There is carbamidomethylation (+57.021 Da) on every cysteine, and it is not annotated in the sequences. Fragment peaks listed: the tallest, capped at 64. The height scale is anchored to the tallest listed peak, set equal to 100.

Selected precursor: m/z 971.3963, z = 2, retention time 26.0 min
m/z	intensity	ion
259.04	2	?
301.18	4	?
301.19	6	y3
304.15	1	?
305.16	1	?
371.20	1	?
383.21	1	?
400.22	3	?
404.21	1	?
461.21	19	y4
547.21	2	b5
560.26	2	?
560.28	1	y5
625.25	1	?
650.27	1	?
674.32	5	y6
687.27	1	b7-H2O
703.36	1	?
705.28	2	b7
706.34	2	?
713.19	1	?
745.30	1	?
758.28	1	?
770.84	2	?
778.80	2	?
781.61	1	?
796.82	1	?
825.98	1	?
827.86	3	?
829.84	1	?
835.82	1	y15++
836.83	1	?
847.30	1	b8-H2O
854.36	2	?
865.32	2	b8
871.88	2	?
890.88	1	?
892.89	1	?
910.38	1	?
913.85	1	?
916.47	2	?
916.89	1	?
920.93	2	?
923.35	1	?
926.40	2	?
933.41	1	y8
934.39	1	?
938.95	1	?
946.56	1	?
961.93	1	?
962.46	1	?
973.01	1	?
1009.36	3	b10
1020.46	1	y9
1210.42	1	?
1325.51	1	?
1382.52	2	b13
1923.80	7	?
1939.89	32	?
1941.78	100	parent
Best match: SALDCTGCGSCVNVCPGK
ID confidence: 0.99
Modified residues: only the fixed ones | Elemental formula: C74H124N24O29S4 | Monoisotopic mass: 1940.7849 Da

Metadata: The peptides come from proteins digested with trypsin.